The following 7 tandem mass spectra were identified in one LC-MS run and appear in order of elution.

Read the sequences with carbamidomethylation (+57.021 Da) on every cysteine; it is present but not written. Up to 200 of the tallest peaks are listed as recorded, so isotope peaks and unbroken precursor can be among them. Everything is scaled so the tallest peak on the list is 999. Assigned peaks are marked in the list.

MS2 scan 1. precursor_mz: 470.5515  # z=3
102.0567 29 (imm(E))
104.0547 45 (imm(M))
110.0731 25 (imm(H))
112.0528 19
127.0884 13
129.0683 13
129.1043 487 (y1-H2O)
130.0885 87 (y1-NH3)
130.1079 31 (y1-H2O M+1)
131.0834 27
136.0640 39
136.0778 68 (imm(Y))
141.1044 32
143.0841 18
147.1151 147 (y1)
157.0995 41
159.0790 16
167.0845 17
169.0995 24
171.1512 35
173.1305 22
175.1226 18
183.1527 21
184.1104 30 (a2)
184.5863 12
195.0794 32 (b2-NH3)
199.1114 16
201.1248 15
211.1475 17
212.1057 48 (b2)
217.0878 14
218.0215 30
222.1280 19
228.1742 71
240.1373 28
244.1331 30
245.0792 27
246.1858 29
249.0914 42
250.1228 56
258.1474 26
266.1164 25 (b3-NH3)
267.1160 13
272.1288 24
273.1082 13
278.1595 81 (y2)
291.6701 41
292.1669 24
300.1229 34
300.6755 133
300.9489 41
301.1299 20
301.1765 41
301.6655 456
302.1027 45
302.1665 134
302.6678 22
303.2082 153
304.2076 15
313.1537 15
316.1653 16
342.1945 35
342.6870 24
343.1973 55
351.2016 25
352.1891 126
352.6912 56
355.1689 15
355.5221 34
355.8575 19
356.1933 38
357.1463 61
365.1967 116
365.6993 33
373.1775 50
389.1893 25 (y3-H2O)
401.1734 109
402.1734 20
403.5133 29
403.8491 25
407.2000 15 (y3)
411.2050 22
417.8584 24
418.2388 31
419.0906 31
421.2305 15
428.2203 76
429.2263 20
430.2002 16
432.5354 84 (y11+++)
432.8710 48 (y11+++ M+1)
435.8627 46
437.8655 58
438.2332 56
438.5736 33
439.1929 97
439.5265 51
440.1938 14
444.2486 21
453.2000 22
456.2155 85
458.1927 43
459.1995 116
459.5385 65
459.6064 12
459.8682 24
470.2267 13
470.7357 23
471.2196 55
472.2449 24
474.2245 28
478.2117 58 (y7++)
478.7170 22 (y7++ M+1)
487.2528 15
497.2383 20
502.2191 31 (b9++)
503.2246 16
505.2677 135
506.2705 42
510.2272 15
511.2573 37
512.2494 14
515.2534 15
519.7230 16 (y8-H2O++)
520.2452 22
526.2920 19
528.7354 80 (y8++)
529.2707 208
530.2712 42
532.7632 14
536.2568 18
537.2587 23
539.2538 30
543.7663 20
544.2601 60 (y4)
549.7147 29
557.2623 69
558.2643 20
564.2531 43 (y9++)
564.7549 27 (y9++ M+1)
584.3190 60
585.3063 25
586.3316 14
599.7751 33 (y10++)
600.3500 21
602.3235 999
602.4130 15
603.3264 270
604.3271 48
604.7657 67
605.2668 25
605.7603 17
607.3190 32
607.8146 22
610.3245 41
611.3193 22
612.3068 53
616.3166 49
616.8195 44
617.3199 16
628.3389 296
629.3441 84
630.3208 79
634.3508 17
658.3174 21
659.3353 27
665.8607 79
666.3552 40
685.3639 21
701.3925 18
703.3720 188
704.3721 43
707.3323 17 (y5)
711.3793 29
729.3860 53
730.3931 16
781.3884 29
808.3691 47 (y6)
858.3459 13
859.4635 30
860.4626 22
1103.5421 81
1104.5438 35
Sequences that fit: {"NPAATM(+15.99)TYHEMK": "90%"}
Matched intensity: 18%
Backbone bonds with an ion: 11 of 11
From protein: Ribonuclease P protein component (rnpA, A0A1D2JZ89)
Precursor neutral mass: 1408.633 Da
Order not shown by the fragments: none

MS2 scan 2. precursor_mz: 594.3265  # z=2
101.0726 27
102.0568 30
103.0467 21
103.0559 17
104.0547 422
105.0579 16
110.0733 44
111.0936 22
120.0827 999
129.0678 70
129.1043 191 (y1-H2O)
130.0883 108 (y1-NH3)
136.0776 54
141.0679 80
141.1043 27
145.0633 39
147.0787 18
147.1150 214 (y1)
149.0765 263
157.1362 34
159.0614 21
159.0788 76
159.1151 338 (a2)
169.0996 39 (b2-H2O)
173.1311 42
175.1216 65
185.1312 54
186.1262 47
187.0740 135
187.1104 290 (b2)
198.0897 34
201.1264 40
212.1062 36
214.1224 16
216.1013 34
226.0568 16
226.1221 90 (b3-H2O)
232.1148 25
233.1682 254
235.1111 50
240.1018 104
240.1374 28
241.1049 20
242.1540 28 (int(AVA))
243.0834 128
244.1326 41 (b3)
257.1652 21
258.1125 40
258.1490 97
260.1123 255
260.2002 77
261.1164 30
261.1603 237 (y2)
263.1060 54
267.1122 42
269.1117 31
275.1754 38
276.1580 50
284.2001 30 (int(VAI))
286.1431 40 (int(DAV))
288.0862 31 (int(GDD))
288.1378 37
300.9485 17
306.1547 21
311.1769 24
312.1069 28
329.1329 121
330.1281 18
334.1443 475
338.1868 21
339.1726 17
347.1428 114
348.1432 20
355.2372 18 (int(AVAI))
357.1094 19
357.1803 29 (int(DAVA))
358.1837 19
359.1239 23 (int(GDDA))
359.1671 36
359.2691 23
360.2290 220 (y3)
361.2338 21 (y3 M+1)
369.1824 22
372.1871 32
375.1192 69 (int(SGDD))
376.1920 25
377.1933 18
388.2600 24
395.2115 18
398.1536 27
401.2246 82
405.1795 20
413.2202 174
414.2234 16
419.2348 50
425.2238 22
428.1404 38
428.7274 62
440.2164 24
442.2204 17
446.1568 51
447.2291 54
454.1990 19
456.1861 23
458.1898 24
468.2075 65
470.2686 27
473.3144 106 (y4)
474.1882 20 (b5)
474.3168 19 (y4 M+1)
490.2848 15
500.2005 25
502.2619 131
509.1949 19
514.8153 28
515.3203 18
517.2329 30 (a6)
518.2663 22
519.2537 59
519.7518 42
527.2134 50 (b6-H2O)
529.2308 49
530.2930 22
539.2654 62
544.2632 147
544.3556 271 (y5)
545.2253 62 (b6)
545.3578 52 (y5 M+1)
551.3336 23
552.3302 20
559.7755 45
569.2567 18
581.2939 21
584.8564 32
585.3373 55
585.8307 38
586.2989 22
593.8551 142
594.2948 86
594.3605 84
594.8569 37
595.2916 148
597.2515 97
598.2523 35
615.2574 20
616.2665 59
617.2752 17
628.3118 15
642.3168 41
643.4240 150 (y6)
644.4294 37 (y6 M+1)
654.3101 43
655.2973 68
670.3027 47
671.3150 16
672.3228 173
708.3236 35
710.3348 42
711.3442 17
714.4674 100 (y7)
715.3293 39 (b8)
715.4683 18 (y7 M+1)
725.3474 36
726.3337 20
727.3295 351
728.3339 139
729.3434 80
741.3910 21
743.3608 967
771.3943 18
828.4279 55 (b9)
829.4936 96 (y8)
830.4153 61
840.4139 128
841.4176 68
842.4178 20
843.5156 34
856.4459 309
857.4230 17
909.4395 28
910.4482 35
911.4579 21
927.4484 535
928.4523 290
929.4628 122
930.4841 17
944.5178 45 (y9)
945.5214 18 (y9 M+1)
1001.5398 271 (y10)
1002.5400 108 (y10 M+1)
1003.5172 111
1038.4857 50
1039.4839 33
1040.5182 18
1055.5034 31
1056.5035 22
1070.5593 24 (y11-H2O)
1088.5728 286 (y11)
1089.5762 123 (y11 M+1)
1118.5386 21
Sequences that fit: {"VSGDDAVAIVNK": "99%"}
Matched intensity: 25%
Backbone bonds with an ion: 11 of 11
From protein: tRNA modification GTPase MnmE (mnmE, A0A1D2M074)
Precursor neutral mass: 1186.638 Da
Order not shown by the fragments: none
Further peaks fit a co-eluting peptide: ADFIAQMHEK, 2+, precursor 595.30. Ions: 187.0740 is b2; 276.1580 is y2; 334.1443 is b3; 413.2202 is y3; 447.2291 is b4; 518.2663 is b5; 544.2632 is y4; 672.3228 is y5; 743.3608 is y6; 856.4459 is y7; 1003.5172 is y8; 1118.5386 is y9

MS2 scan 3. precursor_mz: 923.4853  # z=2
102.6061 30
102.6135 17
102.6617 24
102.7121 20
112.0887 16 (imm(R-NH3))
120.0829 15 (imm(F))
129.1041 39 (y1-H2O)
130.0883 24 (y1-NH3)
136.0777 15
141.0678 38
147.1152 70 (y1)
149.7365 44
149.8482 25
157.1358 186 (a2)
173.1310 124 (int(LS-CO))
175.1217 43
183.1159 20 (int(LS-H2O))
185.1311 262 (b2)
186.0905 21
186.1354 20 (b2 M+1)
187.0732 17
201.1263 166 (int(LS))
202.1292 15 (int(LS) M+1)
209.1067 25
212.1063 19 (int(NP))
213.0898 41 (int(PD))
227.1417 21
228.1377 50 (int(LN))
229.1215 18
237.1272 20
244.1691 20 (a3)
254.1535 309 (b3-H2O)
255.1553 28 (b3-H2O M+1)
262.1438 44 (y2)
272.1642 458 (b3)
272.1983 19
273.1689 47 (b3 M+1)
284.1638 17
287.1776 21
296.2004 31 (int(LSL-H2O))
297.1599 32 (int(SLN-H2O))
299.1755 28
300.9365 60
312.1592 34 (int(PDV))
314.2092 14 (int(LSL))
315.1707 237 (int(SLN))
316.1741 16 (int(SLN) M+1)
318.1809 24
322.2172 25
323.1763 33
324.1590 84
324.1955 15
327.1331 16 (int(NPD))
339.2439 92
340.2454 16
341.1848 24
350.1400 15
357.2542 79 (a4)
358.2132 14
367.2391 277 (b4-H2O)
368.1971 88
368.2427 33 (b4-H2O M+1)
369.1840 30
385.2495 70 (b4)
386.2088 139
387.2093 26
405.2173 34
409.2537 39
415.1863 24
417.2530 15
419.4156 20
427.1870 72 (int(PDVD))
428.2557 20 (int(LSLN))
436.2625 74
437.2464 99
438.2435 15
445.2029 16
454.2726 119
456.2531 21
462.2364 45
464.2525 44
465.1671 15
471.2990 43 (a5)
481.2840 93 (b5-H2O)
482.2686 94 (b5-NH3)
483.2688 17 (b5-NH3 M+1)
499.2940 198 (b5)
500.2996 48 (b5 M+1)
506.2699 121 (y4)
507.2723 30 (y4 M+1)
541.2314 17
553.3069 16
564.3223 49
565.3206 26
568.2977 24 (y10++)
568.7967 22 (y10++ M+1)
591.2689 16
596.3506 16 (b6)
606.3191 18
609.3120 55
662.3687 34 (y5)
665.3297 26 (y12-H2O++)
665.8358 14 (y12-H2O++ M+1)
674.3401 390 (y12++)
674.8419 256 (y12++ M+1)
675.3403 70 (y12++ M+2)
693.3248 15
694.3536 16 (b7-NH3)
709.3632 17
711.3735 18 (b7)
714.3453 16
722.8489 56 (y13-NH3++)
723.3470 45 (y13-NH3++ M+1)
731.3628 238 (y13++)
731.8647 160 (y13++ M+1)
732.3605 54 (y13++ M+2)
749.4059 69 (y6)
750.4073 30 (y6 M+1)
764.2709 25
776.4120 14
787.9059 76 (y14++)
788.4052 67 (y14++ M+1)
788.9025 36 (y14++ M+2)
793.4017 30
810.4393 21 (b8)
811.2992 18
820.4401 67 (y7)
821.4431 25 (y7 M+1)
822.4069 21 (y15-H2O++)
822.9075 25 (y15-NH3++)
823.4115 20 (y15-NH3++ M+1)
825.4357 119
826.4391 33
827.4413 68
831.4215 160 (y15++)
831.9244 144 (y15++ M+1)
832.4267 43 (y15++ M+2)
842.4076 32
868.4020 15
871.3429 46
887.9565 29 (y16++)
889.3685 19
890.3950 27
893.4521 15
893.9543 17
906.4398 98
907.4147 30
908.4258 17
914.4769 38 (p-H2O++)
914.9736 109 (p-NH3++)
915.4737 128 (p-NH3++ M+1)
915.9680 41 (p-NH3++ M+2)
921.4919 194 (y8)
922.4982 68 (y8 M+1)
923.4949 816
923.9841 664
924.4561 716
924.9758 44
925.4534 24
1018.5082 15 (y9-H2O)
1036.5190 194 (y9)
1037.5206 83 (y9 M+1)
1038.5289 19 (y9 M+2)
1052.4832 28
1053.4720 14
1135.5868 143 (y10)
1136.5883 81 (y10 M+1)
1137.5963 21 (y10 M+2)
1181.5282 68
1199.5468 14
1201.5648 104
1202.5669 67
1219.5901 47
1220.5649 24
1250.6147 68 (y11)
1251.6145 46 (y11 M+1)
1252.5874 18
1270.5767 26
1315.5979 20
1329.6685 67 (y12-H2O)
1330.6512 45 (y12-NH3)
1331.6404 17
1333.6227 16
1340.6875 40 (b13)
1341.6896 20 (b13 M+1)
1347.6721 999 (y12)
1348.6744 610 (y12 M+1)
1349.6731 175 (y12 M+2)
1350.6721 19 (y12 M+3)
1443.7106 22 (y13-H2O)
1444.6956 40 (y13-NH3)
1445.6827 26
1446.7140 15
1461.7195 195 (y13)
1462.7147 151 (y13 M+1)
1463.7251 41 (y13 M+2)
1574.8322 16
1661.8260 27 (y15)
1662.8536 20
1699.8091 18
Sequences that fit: {"ALSLNPDVDTASRPFDK": "99%"}
Matched intensity: 64%
Backbone bonds with an ion: 15 of 16
From protein: 3-oxoacyl-[acyl-carrier-protein] synthase 2 (fabF, A0A1D2KUI8)
Precursor neutral mass: 1844.956 Da
Order not shown by the fragments: P14-F15

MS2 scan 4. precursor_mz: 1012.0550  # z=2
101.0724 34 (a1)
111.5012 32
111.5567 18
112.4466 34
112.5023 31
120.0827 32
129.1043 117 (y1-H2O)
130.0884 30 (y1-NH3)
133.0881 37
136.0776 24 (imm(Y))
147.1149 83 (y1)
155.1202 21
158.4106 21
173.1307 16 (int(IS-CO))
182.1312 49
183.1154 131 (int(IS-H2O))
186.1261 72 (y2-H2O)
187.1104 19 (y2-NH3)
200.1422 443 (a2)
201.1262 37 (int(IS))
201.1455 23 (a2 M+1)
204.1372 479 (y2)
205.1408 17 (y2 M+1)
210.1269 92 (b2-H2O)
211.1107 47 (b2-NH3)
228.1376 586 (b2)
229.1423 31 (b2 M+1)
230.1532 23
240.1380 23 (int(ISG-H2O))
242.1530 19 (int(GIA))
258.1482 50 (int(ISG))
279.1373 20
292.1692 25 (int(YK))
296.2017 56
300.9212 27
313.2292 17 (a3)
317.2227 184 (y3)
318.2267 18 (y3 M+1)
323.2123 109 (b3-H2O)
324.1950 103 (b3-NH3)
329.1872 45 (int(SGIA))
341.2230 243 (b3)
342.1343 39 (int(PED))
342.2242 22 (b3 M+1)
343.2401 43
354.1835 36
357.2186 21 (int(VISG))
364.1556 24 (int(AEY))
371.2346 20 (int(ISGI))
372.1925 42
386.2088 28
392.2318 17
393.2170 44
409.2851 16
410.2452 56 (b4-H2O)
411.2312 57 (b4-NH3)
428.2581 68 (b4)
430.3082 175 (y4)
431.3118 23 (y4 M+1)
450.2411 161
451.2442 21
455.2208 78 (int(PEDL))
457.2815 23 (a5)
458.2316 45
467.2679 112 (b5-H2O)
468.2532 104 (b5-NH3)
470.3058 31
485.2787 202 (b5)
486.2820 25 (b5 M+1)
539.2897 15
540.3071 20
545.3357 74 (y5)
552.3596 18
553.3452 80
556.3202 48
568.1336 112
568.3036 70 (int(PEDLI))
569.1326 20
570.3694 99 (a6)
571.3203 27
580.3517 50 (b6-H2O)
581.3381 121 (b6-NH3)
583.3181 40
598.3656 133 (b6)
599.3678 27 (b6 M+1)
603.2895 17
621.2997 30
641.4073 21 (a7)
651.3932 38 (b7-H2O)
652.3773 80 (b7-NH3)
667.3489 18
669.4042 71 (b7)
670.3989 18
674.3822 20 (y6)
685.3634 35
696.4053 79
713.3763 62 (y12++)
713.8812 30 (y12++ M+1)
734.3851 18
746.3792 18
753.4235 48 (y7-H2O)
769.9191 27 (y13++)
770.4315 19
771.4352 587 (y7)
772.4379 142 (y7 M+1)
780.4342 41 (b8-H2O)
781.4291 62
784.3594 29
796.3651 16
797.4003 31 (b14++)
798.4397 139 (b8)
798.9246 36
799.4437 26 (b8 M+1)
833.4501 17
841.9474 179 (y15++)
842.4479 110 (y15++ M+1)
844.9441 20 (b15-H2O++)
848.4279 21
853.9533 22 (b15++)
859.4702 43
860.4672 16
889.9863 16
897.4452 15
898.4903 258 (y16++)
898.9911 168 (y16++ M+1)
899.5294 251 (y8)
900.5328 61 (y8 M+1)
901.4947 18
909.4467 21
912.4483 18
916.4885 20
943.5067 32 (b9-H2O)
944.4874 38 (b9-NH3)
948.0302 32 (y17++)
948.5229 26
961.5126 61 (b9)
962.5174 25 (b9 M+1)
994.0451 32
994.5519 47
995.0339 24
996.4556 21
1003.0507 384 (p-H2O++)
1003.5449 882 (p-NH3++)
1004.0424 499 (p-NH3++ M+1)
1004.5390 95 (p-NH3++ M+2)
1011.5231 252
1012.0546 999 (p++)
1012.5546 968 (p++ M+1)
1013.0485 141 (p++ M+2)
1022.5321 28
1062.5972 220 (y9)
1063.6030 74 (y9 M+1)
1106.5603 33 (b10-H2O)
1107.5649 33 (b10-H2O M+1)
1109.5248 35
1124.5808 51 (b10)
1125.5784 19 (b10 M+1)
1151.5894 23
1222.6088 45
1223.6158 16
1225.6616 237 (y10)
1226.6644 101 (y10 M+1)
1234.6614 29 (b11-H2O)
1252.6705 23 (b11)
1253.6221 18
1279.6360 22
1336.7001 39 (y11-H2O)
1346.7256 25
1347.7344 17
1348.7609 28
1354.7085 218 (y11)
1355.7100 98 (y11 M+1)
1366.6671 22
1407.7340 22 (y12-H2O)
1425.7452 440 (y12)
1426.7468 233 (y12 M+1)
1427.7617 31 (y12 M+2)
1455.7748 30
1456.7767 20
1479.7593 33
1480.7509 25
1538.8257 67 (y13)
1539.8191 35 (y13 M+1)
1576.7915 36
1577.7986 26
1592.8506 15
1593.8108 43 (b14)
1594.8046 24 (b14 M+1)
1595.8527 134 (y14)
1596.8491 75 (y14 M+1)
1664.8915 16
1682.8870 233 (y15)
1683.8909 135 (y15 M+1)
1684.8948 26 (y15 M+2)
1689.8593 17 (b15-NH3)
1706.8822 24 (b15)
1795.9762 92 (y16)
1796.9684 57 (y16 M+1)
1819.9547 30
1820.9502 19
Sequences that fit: {"QVISGIAEYYKPEDLIGK": "99%"}
Matched intensity: 84%
Backbone bonds with an ion: 17 of 17
From protein: Methionine--tRNA ligase (metS, A0A1D2KGM5)
Precursor neutral mass: 2022.095 Da
Order not shown by the fragments: none

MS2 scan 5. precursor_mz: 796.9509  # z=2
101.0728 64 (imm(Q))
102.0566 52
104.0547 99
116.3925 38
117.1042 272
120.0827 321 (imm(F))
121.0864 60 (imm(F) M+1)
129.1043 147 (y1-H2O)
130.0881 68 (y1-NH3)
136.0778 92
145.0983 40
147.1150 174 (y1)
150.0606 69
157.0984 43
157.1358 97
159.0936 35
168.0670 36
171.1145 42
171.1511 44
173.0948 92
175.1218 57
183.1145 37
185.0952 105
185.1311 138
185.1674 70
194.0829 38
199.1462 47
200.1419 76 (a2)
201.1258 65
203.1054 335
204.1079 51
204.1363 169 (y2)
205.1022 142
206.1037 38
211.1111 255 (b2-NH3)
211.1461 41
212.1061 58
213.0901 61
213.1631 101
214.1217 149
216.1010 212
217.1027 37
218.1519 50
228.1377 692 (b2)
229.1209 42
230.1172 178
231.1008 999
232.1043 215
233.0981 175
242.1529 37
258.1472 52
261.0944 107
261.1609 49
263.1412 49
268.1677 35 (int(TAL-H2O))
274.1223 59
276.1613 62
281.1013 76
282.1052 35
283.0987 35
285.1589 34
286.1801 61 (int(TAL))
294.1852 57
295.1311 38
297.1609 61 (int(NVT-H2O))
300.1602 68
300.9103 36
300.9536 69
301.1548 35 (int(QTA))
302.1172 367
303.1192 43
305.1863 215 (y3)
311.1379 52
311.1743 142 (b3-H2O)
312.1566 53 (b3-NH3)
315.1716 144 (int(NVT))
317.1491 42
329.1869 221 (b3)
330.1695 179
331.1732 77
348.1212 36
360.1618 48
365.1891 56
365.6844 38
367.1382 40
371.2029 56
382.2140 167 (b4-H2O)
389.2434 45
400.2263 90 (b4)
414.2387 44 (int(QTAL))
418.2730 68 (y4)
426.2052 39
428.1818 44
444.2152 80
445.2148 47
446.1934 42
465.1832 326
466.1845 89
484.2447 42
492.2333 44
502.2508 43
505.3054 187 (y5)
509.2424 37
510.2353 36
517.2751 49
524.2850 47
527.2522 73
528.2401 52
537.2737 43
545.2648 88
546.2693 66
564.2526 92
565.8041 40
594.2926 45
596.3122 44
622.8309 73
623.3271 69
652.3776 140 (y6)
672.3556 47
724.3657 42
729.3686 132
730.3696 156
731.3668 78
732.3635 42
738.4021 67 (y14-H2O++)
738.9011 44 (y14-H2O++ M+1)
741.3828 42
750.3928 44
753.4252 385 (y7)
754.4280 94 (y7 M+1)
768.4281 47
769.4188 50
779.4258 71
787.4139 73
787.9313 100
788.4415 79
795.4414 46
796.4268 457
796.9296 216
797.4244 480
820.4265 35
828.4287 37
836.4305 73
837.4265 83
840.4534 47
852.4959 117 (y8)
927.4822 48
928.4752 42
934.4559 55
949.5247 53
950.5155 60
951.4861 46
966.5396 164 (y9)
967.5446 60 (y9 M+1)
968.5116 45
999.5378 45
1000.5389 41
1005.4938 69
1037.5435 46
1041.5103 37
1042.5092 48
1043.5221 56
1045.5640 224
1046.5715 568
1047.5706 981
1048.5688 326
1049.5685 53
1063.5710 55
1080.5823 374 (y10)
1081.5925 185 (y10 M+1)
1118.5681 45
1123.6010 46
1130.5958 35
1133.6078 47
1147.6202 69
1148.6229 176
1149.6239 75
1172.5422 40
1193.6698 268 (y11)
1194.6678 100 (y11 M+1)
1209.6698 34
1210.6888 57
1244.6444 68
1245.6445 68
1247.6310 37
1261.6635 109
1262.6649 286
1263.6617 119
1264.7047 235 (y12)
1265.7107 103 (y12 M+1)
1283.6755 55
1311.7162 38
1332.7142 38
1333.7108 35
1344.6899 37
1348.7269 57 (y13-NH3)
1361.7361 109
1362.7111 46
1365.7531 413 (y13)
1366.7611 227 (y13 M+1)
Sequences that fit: {"VQTALNNVTFSLTGK": "99%"}
Matched intensity: 30%
Backbone bonds with an ion: 13 of 14
From protein: Signal transduction histidine-protein kinase ArlS (BTBSAS_20221, A0A1D2KQU3)
Precursor neutral mass: 1591.887 Da
Order not shown by the fragments: V1-Q2

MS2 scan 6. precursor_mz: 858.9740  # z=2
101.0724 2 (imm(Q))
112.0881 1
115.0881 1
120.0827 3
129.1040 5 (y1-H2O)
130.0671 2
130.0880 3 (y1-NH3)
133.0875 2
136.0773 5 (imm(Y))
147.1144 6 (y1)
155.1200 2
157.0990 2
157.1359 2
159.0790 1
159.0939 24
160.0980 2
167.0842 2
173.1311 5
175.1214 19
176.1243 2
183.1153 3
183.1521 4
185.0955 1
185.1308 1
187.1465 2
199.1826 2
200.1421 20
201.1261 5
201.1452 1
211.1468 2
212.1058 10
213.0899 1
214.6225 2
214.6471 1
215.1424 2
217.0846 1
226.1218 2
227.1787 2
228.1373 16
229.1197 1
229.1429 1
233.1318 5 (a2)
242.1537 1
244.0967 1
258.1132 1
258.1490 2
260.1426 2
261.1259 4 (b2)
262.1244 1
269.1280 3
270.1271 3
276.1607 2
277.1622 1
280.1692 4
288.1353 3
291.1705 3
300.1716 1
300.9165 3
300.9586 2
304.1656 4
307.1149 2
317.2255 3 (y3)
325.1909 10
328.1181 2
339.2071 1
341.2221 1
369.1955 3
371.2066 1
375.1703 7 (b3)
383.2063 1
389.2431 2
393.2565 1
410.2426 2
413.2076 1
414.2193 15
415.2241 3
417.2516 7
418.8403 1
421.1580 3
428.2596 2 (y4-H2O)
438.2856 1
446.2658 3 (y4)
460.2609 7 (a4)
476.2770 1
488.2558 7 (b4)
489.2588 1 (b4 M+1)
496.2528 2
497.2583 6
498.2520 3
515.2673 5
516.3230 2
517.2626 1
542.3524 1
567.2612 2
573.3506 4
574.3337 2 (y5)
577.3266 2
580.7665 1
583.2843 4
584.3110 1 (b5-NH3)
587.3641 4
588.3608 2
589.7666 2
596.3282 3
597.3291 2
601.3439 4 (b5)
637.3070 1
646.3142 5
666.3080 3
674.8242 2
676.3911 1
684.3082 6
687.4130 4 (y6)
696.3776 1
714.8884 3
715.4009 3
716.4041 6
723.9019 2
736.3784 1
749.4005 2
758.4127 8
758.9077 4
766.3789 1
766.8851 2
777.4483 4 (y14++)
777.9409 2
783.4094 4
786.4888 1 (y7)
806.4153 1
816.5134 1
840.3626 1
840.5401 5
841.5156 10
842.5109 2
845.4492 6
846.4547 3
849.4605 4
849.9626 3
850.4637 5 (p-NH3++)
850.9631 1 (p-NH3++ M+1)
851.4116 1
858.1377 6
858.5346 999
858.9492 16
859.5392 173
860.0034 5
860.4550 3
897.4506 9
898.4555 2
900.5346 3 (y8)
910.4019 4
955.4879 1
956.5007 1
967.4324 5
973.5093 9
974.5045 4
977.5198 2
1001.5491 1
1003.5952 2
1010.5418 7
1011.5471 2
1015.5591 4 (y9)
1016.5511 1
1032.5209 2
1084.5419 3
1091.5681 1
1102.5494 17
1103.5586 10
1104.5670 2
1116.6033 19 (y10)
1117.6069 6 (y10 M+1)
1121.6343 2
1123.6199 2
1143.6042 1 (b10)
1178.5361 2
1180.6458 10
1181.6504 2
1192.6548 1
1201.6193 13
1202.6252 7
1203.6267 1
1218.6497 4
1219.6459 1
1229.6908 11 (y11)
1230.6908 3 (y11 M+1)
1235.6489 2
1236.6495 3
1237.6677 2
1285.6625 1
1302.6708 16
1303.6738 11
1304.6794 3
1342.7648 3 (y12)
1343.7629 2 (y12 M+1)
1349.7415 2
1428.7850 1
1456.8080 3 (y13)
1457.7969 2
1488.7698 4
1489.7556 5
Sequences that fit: {"YPNLITDNVLQEGIK": "99%"}
Matched intensity: 7%
Backbone bonds with an ion: 13 of 14
Precursor neutral mass: 1715.933 Da
Order not shown by the fragments: G13-I14

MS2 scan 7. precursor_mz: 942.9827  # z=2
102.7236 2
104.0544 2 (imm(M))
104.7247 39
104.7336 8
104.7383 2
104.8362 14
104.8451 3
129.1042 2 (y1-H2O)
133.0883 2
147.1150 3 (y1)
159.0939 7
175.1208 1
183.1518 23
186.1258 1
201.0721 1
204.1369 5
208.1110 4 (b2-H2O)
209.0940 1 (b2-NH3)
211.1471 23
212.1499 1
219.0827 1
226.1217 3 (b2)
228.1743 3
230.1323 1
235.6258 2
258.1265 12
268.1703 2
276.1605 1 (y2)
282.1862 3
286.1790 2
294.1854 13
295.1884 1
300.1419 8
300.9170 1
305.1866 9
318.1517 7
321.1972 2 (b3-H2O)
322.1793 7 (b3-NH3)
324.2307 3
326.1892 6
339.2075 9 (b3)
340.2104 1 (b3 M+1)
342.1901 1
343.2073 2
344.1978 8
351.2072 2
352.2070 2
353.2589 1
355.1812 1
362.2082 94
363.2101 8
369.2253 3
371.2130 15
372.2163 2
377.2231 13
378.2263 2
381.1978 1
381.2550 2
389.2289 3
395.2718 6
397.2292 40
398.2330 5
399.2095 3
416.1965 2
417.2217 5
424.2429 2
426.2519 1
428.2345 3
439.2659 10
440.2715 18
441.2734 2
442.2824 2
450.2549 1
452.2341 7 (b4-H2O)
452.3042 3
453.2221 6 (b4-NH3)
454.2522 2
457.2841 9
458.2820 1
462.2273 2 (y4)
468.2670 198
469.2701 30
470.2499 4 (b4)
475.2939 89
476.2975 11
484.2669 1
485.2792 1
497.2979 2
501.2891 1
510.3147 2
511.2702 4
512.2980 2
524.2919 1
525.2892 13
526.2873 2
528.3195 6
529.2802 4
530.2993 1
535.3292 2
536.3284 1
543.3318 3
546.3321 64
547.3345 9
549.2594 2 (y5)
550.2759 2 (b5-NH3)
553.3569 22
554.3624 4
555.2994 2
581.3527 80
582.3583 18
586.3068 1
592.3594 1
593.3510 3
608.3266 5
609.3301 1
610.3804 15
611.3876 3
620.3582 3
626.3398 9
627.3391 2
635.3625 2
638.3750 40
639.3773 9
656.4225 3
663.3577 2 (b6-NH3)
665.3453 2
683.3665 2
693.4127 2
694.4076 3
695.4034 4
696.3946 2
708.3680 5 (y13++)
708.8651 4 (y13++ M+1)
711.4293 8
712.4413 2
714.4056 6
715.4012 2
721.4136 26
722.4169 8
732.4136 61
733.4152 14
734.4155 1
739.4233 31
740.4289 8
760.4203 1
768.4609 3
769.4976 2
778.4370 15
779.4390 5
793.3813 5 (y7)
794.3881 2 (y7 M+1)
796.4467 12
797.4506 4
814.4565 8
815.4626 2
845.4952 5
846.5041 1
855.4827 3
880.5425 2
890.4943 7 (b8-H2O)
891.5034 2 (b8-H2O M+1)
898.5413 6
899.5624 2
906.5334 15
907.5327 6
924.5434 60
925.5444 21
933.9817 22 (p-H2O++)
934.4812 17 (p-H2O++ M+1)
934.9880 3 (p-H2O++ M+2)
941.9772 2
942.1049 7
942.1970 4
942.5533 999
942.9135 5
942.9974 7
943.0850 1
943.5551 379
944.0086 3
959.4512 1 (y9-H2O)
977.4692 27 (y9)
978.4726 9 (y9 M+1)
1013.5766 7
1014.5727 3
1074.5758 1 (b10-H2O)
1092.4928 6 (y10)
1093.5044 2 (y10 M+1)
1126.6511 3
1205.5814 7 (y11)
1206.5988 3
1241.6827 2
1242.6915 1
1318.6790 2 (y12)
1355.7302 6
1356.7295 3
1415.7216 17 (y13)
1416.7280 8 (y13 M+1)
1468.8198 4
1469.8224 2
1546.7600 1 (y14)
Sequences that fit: {"QPLMPILDPSPFSGEEK": "90%"}
Matched intensity: 7%
Backbone bonds with an ion: 12 of 16
From protein: 2-succinyl-5-enolpyruvyl-6-hydroxy-3-cyclohexene-1-carboxylate synthase (menD, A0A1D2LSD9)
Precursor neutral mass: 1883.951 Da
Order not shown by the fragments: Q1-P2, P9-S10, P11-F12, G14-E15

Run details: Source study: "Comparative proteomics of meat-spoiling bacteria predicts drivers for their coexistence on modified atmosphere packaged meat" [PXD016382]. Sample details: material: bacterial cells; medium: meat simulation medium; time: exponential growth phase. Enzymatic digestion was performed using trypsin. Fragmentation by HCD; spectra measured on Q Exactive HF-X.